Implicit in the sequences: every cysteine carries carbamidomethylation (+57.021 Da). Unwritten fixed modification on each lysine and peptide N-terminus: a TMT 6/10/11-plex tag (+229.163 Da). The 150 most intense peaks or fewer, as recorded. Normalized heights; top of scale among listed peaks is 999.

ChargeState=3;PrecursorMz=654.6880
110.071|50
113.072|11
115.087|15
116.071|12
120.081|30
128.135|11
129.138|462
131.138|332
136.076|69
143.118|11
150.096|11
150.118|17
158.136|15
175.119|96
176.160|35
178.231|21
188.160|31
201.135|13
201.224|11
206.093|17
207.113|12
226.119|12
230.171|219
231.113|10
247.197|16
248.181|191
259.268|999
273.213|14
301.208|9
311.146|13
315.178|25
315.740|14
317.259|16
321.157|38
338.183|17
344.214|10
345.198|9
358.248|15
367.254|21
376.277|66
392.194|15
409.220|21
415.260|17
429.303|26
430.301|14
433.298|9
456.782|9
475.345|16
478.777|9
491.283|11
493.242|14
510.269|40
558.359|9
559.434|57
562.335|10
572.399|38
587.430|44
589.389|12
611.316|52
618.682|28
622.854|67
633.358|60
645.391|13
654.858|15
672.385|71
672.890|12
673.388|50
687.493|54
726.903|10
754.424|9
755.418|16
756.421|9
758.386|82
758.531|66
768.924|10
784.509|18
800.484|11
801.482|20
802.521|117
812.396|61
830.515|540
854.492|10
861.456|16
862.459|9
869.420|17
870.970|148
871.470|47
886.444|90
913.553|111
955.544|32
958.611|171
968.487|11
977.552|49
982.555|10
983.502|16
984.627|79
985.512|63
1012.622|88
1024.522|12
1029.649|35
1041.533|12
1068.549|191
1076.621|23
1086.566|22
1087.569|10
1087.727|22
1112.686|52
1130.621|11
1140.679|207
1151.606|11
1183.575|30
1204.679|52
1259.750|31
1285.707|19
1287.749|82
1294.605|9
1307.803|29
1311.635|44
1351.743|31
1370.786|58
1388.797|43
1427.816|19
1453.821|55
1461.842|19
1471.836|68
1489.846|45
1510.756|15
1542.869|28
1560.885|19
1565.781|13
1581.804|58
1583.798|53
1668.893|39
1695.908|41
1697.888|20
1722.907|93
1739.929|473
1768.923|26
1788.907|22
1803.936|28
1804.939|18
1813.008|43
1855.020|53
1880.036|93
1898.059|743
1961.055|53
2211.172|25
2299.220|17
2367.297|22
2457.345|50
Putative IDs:
1. KQDM[+15.9949]VQFTTAYR (99%)
Chemical formula: C81[13C]8H142N20[15N]2O25S
Monoisotopic mass: 1961.0446 Da
Precursor error: -1.3 ppm
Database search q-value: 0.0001
Precursor neutral mass: 1961.042 Da
Peak assignments: 830.515 (b3), 129.138 (reporter ion), 131.138 (reporter ion), 230.171 (whole tag), 1140.679 (b6-64), 1068.549 (y9-64), 802.521 (a3), 913.553 (b4-64), 175.119 (y1), 886.444 (y7), 1012.622 (b5-64), 1287.749 (b7-64), 758.386 (y6), 136.076 (immonium Y), 985.512 (y8), 633.358 (p-64(3+)), 559.434 (a1), 687.493 (a2), 1204.679 (b6), 611.316 (y5), 977.552 (b4), 1489.846 (b9-64), 587.430 (b1), 1311.635 (y11-64), 1388.797 (b8-64), 510.269 (y4), 321.157 (y2-17), 1351.743 (b7), 120.081 (immonium F), 1183.575 (y10-64), 1076.621 (b5), 409.220 (y3), 1560.885 (b10-64), 869.420 (y7-17), 338.183 (y2), 392.194 (y3-17), 358.248 (b2(2+)), 493.242 (y4-17), 968.487 (y8-17), 128.135 (reporter ion), 726.903 (b8(2+))

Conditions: Sample organism: Bacillus subtilis PY79. The sample: strain: PY79; material: mature spores; extract: high pH reversed-phase peptide fraction; fraction: 5. The peptides result from digestion with trypsin. MS/MS acquired on Orbitrap Fusion.